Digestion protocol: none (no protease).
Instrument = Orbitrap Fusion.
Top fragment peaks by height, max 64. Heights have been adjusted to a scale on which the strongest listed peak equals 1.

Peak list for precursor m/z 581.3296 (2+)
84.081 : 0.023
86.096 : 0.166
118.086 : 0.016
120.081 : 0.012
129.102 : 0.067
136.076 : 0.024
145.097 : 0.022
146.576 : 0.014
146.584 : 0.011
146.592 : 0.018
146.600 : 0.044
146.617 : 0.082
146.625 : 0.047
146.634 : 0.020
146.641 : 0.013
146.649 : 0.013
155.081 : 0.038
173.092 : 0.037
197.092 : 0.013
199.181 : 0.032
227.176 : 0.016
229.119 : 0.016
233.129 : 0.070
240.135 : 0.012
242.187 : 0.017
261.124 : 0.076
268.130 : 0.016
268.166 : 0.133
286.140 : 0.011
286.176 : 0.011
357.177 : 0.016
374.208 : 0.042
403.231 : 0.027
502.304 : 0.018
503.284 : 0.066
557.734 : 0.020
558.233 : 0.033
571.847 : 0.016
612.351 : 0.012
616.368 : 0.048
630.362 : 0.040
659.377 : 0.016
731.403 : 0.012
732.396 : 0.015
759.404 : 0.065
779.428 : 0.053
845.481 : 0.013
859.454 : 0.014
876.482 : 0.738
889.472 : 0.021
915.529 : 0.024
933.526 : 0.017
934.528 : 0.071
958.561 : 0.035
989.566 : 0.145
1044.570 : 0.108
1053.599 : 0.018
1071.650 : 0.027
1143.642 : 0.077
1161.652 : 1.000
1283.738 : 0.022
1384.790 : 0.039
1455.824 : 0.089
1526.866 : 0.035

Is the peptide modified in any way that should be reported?
No, none.

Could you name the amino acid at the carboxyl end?
V = valine.

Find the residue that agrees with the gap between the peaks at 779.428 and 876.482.
They sit 97.054 apart, and that matches proline (P) (residue mass 97.053).

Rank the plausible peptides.
ATLPYIKQEV
Certainty: 99%
Alternative assignments: none close

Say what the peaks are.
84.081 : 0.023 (imm. K-17)
86.096 : 0.166 (imm. L/I)
118.086 : 0.016 (y1)
120.081 : 0.012 (?)
129.102 : 0.067 (?)
136.076 : 0.024 (imm. Y)
145.097 : 0.022 (a2)
146.576 : 0.014 (?)
146.584 : 0.011 (?)
146.592 : 0.018 (?)
146.600 : 0.044 (?)
146.617 : 0.082 (?)
146.625 : 0.047 (?)
146.634 : 0.020 (?)
146.641 : 0.013 (?)
146.649 : 0.013 (?)
155.081 : 0.038 (b2-18)
173.092 : 0.037 (b2)
197.092 : 0.013 (?)
199.181 : 0.032 (?)
227.176 : 0.016 (?)
229.119 : 0.016 (y2-18)
233.129 : 0.070 (PY-28 internal)
240.135 : 0.012 (?)
242.187 : 0.017 (IK internal)
261.124 : 0.076 (PY internal)
268.130 : 0.016 (?)
268.166 : 0.133 (b3-18)
286.140 : 0.011 (?)
286.176 : 0.011 (b3)
357.177 : 0.016 (y3-18)
374.208 : 0.042 (LPY internal)
403.231 : 0.027 (?)
502.304 : 0.018 (PYIK internal)
503.284 : 0.066 (y4)
557.734 : 0.020 (?)
558.233 : 0.033 (?)
571.847 : 0.016 (?)
612.351 : 0.012 (?)
616.368 : 0.048 (y5)
630.362 : 0.040 (PYIKQ internal)
659.377 : 0.016 (b6)
731.403 : 0.012 (?)
732.396 : 0.015 (?)
759.404 : 0.065 (PYIKQE internal)
779.428 : 0.053 (y6)
845.481 : 0.013 (?)
859.454 : 0.014 (y7-17)
876.482 : 0.738 (y7)
889.472 : 0.021 (?)
915.529 : 0.024 (b8)
933.526 : 0.017 (?)
934.528 : 0.071 (?)
958.561 : 0.035 (?)
989.566 : 0.145 (y8)
1044.570 : 0.108 (b9)
1053.599 : 0.018 (?)
1071.650 : 0.027 (?)
1143.642 : 0.077 (?)
1161.652 : 1.000 (precursor)
1283.738 : 0.022 (?)
1384.790 : 0.039 (?)
1455.824 : 0.089 (?)
1526.866 : 0.035 (?)

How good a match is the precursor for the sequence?
Taking 581.3293 as the calculated m/z, the error equals +0.4 ppm.

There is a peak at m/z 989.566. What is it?
The ion observed at m/z 989.566 is y8. It represents the last 8 residues (LPYIKQEV), charge 1+.

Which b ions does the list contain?
b2, b3, b6, b8 and b9.